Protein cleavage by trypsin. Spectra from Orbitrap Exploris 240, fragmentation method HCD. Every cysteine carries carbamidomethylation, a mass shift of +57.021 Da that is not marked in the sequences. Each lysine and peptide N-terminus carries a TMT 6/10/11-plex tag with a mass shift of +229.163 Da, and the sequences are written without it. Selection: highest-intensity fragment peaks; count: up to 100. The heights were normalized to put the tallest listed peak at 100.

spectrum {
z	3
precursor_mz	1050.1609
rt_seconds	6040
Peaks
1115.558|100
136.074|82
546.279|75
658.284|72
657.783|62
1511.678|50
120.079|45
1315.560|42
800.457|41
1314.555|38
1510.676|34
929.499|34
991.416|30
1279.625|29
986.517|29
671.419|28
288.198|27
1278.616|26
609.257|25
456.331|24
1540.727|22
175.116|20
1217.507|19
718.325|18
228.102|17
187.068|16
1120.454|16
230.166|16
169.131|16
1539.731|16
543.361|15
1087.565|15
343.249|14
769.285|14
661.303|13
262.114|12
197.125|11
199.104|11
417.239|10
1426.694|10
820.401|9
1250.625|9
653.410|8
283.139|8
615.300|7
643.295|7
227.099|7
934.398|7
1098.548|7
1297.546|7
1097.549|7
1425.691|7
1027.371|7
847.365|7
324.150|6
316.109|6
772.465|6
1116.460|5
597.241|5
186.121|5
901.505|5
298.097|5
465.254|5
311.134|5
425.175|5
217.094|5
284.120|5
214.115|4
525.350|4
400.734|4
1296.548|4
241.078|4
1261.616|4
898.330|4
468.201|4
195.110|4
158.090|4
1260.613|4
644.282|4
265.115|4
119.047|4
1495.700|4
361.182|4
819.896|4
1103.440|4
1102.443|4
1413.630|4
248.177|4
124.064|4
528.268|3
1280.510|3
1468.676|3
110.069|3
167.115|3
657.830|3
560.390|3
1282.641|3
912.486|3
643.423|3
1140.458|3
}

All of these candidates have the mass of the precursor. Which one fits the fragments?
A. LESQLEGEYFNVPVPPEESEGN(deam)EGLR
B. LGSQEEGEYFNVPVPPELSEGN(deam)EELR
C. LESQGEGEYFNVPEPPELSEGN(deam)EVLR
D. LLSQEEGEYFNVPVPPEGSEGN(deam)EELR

Option D: LLSQEEGEYFNVPVPPEGSEGN(deam)EELR. In terms of matched b and y ions, the counts are 18 for A, 9 for B, 3 for C and 27 for D.

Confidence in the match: near certain, 99%
Peak assignments: 120.079: imm. F | 136.074: imm. Y | 158.090: y1-NH3 | 167.115: int. PP-CO | 169.131: int. VP-CO | 175.116: y1 | 186.121: int. NV-CO | 187.068: int. EG | 195.110: int. PP | 197.125: int. VP | 199.104: int. PE-CO | 214.115: int. NV | 227.099: int. PE | 230.166: intact tag | 262.114: int. FN | 283.139: int. YF-CO | 284.120: int. PEG | 288.198: y2 | 298.097: int. EEG-H2O | 311.134: int. YF | 316.109: int. EEG | 324.150: int. PPE | 343.249: b1 | 361.182: int. FNV | 417.239: y3 | 425.175: int. YFN | 456.331: b2 | 468.201: int. PPEGS | 525.350: b3-H2O | 528.268: y4-H2O | 543.361: b3 | 546.279: y4 | 597.241: int. PPEGSE | 609.257: y11 2+ | 643.295: y5-H2O | 643.423: a4 | 644.282: y5-NH3 | 653.410: b4-H2O | 657.783: y12 2+ | 658.284: y12 2+ isotope | 661.303: y5 | 671.419: b4 | 718.325: y6 | 772.465: a5 | 800.457: b5 | 847.365: y7 | 901.505: a6 | 929.499: b6 | 934.398: y8 | 986.517: b7 | 991.416: y9 | 1087.565: a8 | 1097.549: b8-H2O | 1098.548: b8-H2O isotope | 1102.443: y10-H2O | 1103.440: y10-NH3 | 1115.558: b8 | 1120.454: y10 | 1217.507: y11 | 1250.625: a9 | 1260.613: b9-H2O | 1261.616: b9-H2O isotope | 1278.616: b9 | 1279.625: b9 isotope | 1296.548: y12-H2O | 1314.555: y12 | 1315.560: y12 isotope | 1413.630: y13 | 1425.691: b10 | 1426.694: b10 isotope | 1510.676: y14 | 1511.678: y14 isotope | 1539.731: b11 | 1540.727: b11 isotope